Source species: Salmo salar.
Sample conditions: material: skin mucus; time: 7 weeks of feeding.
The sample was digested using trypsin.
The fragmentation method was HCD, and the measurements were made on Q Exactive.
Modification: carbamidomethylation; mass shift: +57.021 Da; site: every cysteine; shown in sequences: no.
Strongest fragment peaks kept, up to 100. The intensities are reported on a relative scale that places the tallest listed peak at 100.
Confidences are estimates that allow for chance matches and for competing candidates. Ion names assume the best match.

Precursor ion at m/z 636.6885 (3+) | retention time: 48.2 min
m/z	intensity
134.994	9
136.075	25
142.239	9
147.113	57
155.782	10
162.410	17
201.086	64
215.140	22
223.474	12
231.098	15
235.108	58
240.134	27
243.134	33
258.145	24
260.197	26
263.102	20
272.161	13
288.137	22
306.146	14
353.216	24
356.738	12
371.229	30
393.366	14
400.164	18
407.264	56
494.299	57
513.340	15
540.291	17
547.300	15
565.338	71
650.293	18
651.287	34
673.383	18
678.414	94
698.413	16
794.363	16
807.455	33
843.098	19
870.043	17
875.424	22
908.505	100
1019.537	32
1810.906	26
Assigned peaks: 147.113: y1 +K, 260.197: y2 +L, 407.264: y3 +F, 494.299: y4 +S, 565.338: y5 +A, 678.414: y6 +L, 807.455: y7 +E, 908.505: y8 +T, 258.145: b2 +KE, 371.229: b3 +L, 1019.537: y9-NH3, 240.134: b2-H2O, 353.216: b3-H2O, 215.140: int(EL-CO), 231.098: int(TE), 235.108: int(SF), 243.134: int(EL), 272.161: int(LAS), 288.137: int(ASF-H2O), 306.146: int(ASF)
ID: KELKELMQTELASFLK
ID confidence: almost certain, 98%
Also possible: none
Modifications: none
Formula: C86H146N20O26S
Theoretical neutral mass: 1907.0438 Da
Error: -0.1 ppm
Bond coverage: 10 of 15
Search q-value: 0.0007
Order taken from the database: K1-E2, K4-Q8